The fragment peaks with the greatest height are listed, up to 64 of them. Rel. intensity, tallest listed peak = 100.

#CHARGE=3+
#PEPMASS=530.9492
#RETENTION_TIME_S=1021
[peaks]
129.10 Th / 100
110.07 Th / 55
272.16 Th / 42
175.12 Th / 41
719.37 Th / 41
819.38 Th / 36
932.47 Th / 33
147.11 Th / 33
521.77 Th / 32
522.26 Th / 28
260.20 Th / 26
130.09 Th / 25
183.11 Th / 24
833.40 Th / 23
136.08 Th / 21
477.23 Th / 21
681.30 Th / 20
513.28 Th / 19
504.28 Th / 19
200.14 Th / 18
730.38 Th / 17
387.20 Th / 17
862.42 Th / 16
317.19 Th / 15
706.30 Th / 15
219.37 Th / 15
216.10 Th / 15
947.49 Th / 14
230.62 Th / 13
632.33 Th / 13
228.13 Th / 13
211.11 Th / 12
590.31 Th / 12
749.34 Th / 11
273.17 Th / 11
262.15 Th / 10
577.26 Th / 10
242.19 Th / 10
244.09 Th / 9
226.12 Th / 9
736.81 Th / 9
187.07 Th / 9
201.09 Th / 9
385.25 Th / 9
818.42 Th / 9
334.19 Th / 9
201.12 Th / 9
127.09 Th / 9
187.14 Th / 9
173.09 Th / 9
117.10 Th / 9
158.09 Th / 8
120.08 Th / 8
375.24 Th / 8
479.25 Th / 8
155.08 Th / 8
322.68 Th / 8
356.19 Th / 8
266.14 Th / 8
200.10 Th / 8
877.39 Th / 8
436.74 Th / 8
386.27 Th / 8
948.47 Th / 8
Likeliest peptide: [Carbamidomethyl]-HKHIAEVSQEVTR (prob. 25%); HKH[Carbamidomethyl]IAEVSQEVTR (prob. 20%); H[Carbamidomethyl]KHIAEVSQEVTR (prob. 20%); HK[Carbamidomethyl]HIAEVSQEVTR (prob. 10%)
These differ only in where the modification sits.
Neutral mass: 1589.826 Da
Interpreted peaks, taking the likeliest candidate:
H immonium	110.07
y1	175.12
y6	719.37
y4	504.28
b6++	387.20
y8	947.49
b3++	230.62
y5	632.33
y7	818.42
y1-NH3	158.09
y3	375.24
b5++	322.68
b7++	436.74

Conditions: The sample derives from Homo sapiens. The sample: material: frontal cortex; clinical group: normal. Proteolytic enzyme: trypsin. Spectra were recorded on Q Exactive HF using HCD fragmentation.